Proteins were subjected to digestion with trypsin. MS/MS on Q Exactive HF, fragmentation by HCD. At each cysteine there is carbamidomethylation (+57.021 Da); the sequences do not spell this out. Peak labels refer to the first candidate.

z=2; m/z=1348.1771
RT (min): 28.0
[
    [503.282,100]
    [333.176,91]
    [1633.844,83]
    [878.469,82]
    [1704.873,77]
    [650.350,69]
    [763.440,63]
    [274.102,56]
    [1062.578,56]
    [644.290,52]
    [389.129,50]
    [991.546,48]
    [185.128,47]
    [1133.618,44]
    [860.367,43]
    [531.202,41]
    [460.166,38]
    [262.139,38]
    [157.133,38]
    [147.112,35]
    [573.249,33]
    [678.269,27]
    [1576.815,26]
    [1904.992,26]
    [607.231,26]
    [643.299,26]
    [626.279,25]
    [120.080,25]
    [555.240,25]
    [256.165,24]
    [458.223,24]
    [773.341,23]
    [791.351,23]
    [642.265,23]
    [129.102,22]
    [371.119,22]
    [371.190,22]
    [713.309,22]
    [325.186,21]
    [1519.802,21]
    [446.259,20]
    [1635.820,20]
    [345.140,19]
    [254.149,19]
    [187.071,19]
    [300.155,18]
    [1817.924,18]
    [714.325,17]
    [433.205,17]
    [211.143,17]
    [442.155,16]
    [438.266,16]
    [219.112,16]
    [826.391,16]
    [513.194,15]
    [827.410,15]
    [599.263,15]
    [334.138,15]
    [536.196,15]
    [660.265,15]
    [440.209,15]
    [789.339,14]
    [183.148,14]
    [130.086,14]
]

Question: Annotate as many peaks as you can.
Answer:
| m/z | ion |
|---|---|
| 120.080 | Imm-F |
| 129.102 | y1-18 |
| 130.086 | y1-17 |
| 147.112 | y1 |
| 157.133 | a2 |
| 185.128 | b2 |
| 187.071 | AD internal |
| 219.112 | AF internal |
| 256.165 | b3 |
| 262.139 | y2 |
| 274.102 | ADS internal |
| 300.155 | IAD internal |
| 333.176 | y3 |
| 334.138 | DAF internal |
| 371.190 | b4 |
| 389.129 | ADSD internal |
| 433.205 | DLFG internal |
| 440.209 | b5-18 |
| 446.259 | y4 |
| 458.223 | b5 |
| 503.282 | y5 |
| 555.240 | b6-18 |
| 573.249 | b6 |
| 626.279 | b7-18 |
| 644.290 | b7 |
| 650.350 | y6 |
| 763.440 | y7 |
| 773.341 | b8-18 |
| 791.351 | b8 |
| 860.367 | b9-18 |
| 878.469 | y8 |
| 991.546 | y9 |
| 1062.578 | y10 |
| 1133.618 | y11 |
| 1519.802 | y15 |
| 1576.815 | y16 |
| 1633.844 | y17 |
| 1704.873 | y18 |
| 1904.992 | y20 |

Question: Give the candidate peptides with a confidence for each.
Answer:
1. AIADSDAFSIAGGGDTLAAIDLFGIADK	0.99

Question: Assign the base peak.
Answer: m/z: 503.282 | Ion: y5 | Description: the last 5 residues (GIADK), charge 1+